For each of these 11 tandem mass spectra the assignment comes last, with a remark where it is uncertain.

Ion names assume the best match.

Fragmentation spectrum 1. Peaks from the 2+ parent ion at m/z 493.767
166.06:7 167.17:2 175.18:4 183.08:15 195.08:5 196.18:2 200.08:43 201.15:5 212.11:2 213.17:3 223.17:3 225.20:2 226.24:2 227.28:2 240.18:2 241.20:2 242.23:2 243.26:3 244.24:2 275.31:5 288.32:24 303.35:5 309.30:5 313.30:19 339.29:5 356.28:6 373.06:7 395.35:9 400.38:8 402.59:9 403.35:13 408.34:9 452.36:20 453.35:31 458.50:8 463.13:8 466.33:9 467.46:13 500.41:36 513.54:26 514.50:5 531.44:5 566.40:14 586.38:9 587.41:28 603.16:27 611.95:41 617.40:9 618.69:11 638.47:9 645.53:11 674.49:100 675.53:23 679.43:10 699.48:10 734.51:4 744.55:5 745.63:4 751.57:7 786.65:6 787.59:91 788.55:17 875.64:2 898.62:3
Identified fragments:
175.18	y1 +R
288.32	y2 +L
403.35	y3 +N[Deamidated]
500.41	y4 +P
587.41	y5 +S
674.49	y6 +S
787.59	y7 +I
458.50	y8²⁺ +Q
200.08	b2 +AQ
313.30	b3 +I
400.38	b4 +S
699.48	b7 +SPN[Deamidated]
898.62	y8-NH3
183.08	b2-NH3
566.40	b6-H2O
675.53	y6 M+1
788.55	y7 M+1
Sequences that fit:
1. AQISSPN[Deamidated]LR | 98%
Source protein: SH3 and PX domain-containing protein 2A (SH3PXD2A, Q5TCZ1)
Residues: 417-425

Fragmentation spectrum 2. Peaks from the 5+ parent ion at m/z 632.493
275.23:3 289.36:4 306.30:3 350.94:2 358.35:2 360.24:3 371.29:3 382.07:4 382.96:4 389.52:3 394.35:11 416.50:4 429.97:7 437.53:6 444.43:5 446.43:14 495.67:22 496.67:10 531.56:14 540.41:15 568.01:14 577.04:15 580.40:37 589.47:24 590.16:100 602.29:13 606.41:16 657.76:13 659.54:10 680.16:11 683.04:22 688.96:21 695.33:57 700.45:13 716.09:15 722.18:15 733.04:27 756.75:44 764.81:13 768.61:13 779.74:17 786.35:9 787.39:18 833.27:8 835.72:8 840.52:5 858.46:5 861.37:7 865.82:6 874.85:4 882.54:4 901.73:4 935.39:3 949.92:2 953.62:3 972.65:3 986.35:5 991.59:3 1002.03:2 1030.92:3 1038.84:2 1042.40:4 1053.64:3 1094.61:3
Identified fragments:
540.41	y4
700.45	y5 +C[Carbamidomethyl]
350.94	y5²⁺
787.39	y6 +S
394.35	y6²⁺
858.46	y7 +A
429.97	y7²⁺
289.36	b6²⁺
446.43	b8²⁺ +WQ
531.56	b10²⁺ +VA
1094.61	b19²⁺
840.52	y7-H2O
306.30	b3-H2O
756.75	b13²⁺ or y19³⁺
Sequences that fit:
1. GHEGPVWQVAWAH[Carbamidomethyl]PMYGNILASC[Carbamidomethyl]SYDR | 30%
2. GHEGPVWQVAWAHPM[Carbamidomethyl]YGNILASC[Carbamidomethyl]SYDR | 10%
The peaks do not settle the modification site.

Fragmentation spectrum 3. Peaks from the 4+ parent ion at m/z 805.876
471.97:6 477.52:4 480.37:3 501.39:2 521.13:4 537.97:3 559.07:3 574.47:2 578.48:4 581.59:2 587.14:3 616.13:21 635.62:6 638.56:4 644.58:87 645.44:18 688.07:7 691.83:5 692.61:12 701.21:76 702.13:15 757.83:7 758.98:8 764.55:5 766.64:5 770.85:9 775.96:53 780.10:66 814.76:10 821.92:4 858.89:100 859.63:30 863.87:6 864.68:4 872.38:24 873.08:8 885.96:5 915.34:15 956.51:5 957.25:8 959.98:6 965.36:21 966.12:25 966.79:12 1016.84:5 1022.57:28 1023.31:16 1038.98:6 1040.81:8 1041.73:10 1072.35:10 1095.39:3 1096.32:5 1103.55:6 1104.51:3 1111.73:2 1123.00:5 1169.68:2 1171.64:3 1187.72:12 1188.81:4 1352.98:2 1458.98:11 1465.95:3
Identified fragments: none
Sequences that fit: unknown

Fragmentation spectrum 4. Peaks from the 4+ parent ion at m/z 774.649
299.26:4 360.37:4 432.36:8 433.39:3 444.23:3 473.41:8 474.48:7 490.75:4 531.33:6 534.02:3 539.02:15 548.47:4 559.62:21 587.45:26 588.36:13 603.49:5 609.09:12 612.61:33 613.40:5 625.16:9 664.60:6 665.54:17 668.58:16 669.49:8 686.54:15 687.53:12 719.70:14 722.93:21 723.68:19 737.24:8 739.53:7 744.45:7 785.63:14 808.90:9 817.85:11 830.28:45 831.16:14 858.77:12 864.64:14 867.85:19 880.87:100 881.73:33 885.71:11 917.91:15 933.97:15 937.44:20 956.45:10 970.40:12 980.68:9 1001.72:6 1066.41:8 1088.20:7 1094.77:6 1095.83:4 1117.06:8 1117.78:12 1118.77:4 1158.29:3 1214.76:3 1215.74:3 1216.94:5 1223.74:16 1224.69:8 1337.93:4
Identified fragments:
432.36	y4
531.33	y5 +V
668.58	y6 +H
980.68	y9 +AQI
1117.78	y10 +H
559.62	y10²⁺
609.09	y11²⁺ +V
665.54	y12²⁺ +L
722.93	y13²⁺ +D
830.28	y15²⁺ +DV
880.87	y16²⁺ +T
937.44	y17²⁺ +I
625.16	y17³⁺
1001.72	y18²⁺ +E
1066.41	y19²⁺ +E
1117.06	y20²⁺ +T
299.26	b2 +[Carbamidomethyl]-LQ
664.60	b5 +VEH
864.64	b7 +TV
1094.77	b9 +TE
1223.74	b10 +E
612.61	b10²⁺
719.70	b12²⁺ +IT
1158.29	b20²⁺
1214.76	b21²⁺ +I
817.85	b14-H2O²⁺
433.39	y4 M+1
669.49	y6 M+1
1095.83	b9 M+1
1118.77	y10 M+1
1224.69	b10 M+1
Sequences that fit:
1. [Carbamidomethyl]-LQVEHTVTEEITDVDLVHAQIHVAEGR | 65%

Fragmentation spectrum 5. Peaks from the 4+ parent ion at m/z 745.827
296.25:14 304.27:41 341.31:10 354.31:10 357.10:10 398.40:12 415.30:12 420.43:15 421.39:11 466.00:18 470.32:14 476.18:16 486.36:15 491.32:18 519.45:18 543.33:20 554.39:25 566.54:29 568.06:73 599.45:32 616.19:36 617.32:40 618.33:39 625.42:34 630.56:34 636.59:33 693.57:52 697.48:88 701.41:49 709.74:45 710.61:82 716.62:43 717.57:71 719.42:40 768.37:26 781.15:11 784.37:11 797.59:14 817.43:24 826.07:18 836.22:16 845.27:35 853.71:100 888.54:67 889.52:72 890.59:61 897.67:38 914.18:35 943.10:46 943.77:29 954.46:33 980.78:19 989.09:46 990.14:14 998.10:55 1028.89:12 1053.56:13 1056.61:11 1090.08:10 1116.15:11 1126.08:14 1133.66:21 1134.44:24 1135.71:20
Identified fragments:
420.43	y3 +SWK
1134.44	y9
625.42	y10²⁺ +N[Deamidated]
853.71	y15²⁺
636.59	y17³⁺ +NS
1090.08	y20²⁺ +GQS
1133.66	y21²⁺ +S
616.19	b7
781.15	b17²⁺
784.37	b9-H2O
Sequences that fit:
1. GPSGTDTVSGQSNSGNNGNN[Deamidated]GKEREDSWK | 30%

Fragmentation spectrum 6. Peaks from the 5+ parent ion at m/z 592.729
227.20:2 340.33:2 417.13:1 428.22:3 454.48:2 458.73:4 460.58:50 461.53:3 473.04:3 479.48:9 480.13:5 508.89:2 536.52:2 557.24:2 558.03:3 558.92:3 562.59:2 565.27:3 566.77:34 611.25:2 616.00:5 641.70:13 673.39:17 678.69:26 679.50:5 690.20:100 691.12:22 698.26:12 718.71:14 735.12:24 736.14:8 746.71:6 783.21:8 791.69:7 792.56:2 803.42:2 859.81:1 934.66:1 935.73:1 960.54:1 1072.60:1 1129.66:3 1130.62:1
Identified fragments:
641.70	y11²⁺
690.20	y12²⁺ +P
746.71	y13²⁺ +L
611.25	y16³⁺ +PEL
1129.66	b11
565.27	b11²⁺
678.69	b13²⁺ +PE
735.12	b14²⁺ +L
791.69	b15²⁺ +L
1130.62	b11 M+1
Sequences that fit:
1. GPALAEH[Carbamidomethyl]PGELPELLPPIHPGLLHLER | 10%
2. GPALAEHPGE[Carbamidomethyl]LPELLPPIHPGLLHLER | 10%
3. GPALAE[Carbamidomethyl]HPGELPELLPPIHPGLLHLER | 10%
The peaks do not settle the modification site.

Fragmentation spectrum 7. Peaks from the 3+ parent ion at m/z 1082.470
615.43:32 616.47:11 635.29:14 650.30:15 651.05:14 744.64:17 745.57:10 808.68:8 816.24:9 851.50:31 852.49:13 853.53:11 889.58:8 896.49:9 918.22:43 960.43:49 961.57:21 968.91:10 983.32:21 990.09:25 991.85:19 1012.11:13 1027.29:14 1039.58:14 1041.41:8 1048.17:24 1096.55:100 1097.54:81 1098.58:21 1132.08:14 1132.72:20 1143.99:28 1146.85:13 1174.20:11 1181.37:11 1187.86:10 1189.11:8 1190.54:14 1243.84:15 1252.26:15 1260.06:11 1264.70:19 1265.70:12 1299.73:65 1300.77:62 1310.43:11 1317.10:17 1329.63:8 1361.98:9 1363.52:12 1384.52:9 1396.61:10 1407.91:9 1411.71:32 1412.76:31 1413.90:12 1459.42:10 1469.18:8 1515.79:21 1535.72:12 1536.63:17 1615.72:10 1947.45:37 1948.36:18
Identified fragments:
615.43	y5
960.43	y8 +SEE
1299.73	y11 +PEL
1515.79	y13 +SE
816.24	y14²⁺ +D
889.58	y15²⁺ +F
918.22	y16²⁺ +G
991.85	y17²⁺ +F
1027.29	y18²⁺ +A
1132.08	y20²⁺ +IP
1096.55	b8
1264.70	b10 +PA
1411.71	b11 +F
1615.72	b13 +GF
808.68	b13²⁺
983.32	b7 or y17-NH3²⁺
616.47	y5 M+1
961.57	y8 M+1
1097.54	b8 M+1
1265.70	b10 M+1
1300.77	y11 M+1
Sequences that fit:
1. YEEPE[Carbamidomethyl]YDIPAFGFDSEPELSEEPVEDR | 20%
2. [Carbamidomethyl]-YEEPEYDIPAFGFDSEPELSEEPVEDR | 20%
3. YEEPEYD[Carbamidomethyl]IPAFGFDSEPELSEEPVEDR | 15%
4. YEE[Carbamidomethyl]PEYDIPAFGFDSEPELSEEPVEDR | 10%
The peaks do not settle the modification site.

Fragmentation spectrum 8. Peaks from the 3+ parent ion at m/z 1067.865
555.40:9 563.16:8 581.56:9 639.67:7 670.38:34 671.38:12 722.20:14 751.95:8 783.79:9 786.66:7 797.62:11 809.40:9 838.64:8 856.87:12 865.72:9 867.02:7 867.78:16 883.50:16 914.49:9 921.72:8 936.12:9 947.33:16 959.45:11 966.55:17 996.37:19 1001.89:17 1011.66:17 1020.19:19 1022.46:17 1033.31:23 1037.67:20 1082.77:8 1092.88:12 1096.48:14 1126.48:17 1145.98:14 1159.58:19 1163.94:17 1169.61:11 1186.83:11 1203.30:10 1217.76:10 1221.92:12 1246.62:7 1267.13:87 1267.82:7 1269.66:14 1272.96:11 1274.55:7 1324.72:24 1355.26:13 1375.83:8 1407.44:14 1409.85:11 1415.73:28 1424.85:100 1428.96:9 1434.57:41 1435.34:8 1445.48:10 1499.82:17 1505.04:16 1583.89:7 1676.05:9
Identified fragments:
555.40	y4
670.38	y5 +D
1011.66	y8 +DLI
1082.77	y9 +A
1020.19	y18²⁺
1375.83	y25²⁺
581.56	b6
1092.88	b11
1163.94	b12 +A
1096.48	b22²⁺
1267.13	b25²⁺ +DLI
1434.57	b28²⁺ +DGY
722.20	b15-H2O²⁺
671.38	y5 M+1
Sequences that fit:
1. [Acetyl]-IAGAPEPLTVTAPSLTIAENMADLIDGYC[Carbamidomethyl]R | 35%

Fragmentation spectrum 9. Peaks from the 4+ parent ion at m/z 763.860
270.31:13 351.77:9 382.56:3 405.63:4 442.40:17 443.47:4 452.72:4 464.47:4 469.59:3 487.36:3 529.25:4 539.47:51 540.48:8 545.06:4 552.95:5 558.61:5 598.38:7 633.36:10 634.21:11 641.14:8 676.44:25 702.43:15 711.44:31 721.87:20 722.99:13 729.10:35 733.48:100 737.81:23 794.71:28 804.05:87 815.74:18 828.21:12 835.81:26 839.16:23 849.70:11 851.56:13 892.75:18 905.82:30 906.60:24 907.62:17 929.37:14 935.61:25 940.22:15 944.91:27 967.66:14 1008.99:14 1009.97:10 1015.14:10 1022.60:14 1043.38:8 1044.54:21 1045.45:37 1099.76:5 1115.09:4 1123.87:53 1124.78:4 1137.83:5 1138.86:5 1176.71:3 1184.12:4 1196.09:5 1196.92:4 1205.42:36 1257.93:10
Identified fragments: none
Sequences that fit: no confident match

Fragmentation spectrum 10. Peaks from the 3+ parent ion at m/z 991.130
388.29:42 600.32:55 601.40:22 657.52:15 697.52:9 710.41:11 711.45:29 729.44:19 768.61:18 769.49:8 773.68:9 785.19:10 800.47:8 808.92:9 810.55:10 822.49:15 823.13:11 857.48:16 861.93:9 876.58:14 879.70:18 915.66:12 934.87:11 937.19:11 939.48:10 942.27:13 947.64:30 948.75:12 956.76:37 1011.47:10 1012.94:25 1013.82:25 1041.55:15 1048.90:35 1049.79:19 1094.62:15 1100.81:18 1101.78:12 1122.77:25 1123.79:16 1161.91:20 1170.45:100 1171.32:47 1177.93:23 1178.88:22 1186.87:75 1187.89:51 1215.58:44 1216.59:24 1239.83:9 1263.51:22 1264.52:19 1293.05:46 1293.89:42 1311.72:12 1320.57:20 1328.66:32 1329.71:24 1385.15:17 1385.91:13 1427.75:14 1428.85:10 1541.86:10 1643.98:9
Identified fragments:
388.29	y4
600.32	y6 +PD
857.48	y8 +EQ
1215.58	y11 +DEN
1328.66	y12 +L
1427.75	y13 +V
1012.94	y18²⁺
1048.90	y19²⁺ +A
1170.45	y21²⁺ +GW
1263.51	y22²⁺ +E[Carbamidomethyl]
942.27	y25³⁺ +GEL
876.58	b7
1643.98	b14
822.49	b14²⁺
1122.77	b19²⁺
1186.87	b20²⁺ +Q
1293.05	b22²⁺ +PD
710.41	y7-H2O
601.40	y6 M+1
1216.59	y11 M+1
1329.71	y12 M+1
1428.85	y13 M+1
Sequences that fit:
1. FGELE[Carbamidomethyl]GWAPSHYLVLDENEQPDPSGK | 20%
2. FGE[Carbamidomethyl]LEGWAPSHYLVLDENEQPDPSGK | 10%
3. [Carbamidomethyl]-FGELEGWAPSHYLVLDENEQPDPSGK | 5%
The peaks do not settle the modification site.

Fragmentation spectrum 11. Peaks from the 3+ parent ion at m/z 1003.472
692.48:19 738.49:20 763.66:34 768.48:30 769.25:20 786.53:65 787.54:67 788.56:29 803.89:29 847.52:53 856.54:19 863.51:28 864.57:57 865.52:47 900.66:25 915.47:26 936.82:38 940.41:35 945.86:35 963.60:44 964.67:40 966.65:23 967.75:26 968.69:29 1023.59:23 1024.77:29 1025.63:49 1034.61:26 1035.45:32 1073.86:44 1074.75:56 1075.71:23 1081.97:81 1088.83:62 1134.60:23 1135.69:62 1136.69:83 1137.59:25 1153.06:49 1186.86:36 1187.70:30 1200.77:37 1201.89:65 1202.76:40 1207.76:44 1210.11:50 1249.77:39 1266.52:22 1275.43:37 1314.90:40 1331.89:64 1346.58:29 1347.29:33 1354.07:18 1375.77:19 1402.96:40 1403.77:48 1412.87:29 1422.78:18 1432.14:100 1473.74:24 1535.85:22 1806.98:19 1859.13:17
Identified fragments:
847.52	y7
1074.75	y9 +NL
1202.76	y10 +Q
1402.96	y12 +AE
1473.74	y13 +A
1201.89	y22²⁺
1275.43	y23²⁺ +F
1023.59	b9
1136.69	b10 +L
1207.76	b11 +A
1422.78	b13 +SQ
1535.85	b14 +I
768.48	b14²⁺
803.89	b15²⁺ +A
1806.98	b17 +AE
1081.97	b20²⁺ +QNL
1346.58	b24²⁺
1432.14	b26²⁺ +GL
863.51	b7-H2O
1331.89	y24²⁺ or y11
1075.71	y9 M+1
1137.59	b10 M+1
Sequences that fit:
1. SC[Carbamidomethyl]VLFNC[Carbamidomethyl]AALASQIAAEQNLD[Carbamidomethyl]NDEGLK | 15%
2. SC[Carbamidomethyl]VLFNC[Carbamidomethyl]AALASQIAAEQNLDND[Carbamidomethyl]EGLK | 15%
3. SC[Carbamidomethyl]VLFNC[Carbamidomethyl]AALASQIAAEQNLDNDE[Carbamidomethyl]GLK | 10%
The peaks do not settle the modification site.

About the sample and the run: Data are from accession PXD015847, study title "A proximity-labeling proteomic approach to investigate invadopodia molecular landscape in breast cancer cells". In terms of species, the sample is from Homo sapiens. Protease used: trypsin. Instrument for these spectra: LTQ Orbitrap Velos. Low-resolution MS/MS; allow 0.5 m/z on fragment masses.